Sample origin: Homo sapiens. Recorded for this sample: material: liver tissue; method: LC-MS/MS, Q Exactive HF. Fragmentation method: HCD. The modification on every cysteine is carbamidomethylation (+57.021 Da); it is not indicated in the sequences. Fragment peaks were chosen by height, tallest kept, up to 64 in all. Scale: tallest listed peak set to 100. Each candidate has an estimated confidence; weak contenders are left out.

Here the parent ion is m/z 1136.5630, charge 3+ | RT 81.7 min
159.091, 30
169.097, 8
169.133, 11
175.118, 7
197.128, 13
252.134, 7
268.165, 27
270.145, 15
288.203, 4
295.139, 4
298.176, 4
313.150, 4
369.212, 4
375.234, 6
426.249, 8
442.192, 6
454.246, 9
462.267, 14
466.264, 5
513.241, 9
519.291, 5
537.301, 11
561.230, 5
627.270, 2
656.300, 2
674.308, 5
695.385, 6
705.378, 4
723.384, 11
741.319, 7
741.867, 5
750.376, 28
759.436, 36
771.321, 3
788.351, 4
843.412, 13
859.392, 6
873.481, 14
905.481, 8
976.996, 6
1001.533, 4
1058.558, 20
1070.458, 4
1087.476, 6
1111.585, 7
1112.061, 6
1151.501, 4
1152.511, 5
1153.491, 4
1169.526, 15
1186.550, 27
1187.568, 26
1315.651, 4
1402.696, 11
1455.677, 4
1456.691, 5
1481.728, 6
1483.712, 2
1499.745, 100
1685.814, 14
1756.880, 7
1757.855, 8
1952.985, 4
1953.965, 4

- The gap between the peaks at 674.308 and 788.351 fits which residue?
  For a gap of 114.043, the match is asparagine (N), with residue mass 114.043.

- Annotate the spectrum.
  * 175.12 = y1
* 288.20 = y2
* 375.23 = y3
* 462.27 = y4
* 759.44 = y7
* 873.48 = y8
* 1001.53 = y9
* 1058.56 = y10
* 1315.65 = y12
* 1402.70 = y13
* 1499.75 = y14
* 750.38 = y14++
* 1685.81 = y15
* 843.41 = y15++
* 1756.88 = y16
* 1952.99 = y18
* 977.00 = y18++
* 561.23 = b5
* 674.31 = b6
* 788.35 = b7
* 859.39 = b8
* 1087.48 = b10
* 1186.55 = b11
* 1455.68 = b14
* 1481.73 = y14-H2O
* 741.87 = y14-NH3++
* 656.30 = b6-H2O
* 771.32 = b7-NH3
* 1070.46 = b10-NH3
* 1169.53 = b11-NH3
* 169.10 = int PA
* 169.13 = int VP-CO
* 197.13 = int VP
* 252.13 = int PAT-H2O
* 268.17 = int VPA
* 270.15 = int PAT
* 295.14 = int PSQ-H2O
* 298.18 = int TPV
* 313.15 = int PSQ
* 369.21 = int VPAT
* 442.19 = int PSQE
* 454.25 = int PVAW
* 466.26 = int PATPV
* 537.30 = int PATPVA
* 627.27 = int PSQEGQ
* 159.09 = W immonium
* 1456.69 = b14 isotope

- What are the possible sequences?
  ATSDWLNANNVPATPVAWPSQEGQNPSLSSIR [secure]

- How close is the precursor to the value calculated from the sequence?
  Theoretical m/z = 1136.5587, thus error = +3.8 ppm.